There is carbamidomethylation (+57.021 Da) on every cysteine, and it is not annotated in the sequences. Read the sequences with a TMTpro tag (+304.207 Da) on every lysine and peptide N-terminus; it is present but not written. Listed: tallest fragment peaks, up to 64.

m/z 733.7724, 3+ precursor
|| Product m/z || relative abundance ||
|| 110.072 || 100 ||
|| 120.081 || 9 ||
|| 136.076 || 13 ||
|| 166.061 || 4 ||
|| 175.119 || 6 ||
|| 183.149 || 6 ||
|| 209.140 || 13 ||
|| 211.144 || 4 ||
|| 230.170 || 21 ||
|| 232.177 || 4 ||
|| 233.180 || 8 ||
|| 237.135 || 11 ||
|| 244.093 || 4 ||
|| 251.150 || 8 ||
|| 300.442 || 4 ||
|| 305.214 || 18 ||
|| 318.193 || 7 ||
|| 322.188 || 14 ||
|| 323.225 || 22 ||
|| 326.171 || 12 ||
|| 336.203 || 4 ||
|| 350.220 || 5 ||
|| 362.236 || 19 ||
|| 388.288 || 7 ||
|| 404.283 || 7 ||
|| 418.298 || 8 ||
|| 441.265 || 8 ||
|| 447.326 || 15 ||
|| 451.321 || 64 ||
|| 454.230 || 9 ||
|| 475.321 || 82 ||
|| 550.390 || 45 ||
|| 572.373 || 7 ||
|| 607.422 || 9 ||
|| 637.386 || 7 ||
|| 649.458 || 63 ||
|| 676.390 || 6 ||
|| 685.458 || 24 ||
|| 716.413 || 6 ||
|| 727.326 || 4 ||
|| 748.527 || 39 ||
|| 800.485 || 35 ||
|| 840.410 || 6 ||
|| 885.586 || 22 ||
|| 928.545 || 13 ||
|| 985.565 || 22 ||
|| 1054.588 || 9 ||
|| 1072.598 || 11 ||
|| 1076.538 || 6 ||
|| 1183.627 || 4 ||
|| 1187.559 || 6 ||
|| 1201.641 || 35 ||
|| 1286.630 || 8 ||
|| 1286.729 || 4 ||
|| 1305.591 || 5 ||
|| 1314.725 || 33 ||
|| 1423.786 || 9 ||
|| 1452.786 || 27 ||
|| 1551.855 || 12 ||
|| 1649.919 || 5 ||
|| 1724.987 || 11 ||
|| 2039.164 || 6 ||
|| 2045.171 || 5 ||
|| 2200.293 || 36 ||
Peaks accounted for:
mz,ion
451.32,y1+ +K
550.39,y2+ +V
649.46,y3+ +V
748.53,y4+ +V
885.59,y5+ +H
1724.99,y13+
362.24,b1+ +G
475.32,b2+ +I
572.37,b3+ +P
685.46,b4+ +L
800.49,b5+ +D
928.55,b6+ +Q
985.57,b7+ +G
1072.60,b8+ +S
1201.64,b9+ +E
1314.73,b10+ +L
1649.92,b13+ +HVV
1054.59,b8-H2O+
1183.63,b9-H2O+
447.33,a2+
1286.73,a10+
183.15,IP-CO internal
209.14,HV-CO internal
211.14,IP internal
237.14,HV internal
244.09,DQ internal
251.15,LH internal
326.17,PLD internal
336.20,HVV internal
350.22,LHV internal
454.23,PLDQ internal
110.07,imm(H)
305.21,tag ion
Rank 1: GIPLDQGSELHVVVK
Estimated probability: 99%
Other candidates: none
Formula: C87[13C]14H169N21[15N]4O28 | Mass error: +1.5 ppm | Intensity explained: 71% | Cleavages seen: 14 of 14 | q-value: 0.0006 | Protein match: Dysferlin (DYSF, O75923) | Position in protein: 56-70 | Precursor neutral mass: 2198.295 Da | Order not fixed by the main ion series: none

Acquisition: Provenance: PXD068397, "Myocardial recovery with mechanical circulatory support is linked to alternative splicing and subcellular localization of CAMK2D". The biological material was derived from Homo sapiens. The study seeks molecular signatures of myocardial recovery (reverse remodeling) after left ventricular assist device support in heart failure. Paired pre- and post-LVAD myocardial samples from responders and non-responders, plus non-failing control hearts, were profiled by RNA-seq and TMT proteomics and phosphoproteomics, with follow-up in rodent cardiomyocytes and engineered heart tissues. Proteolysis: trypsin. Acquisition was done on Q Exactive HF-X. Where isotope peaks gave a fragment's charge, it was converted to its singly charged m/z.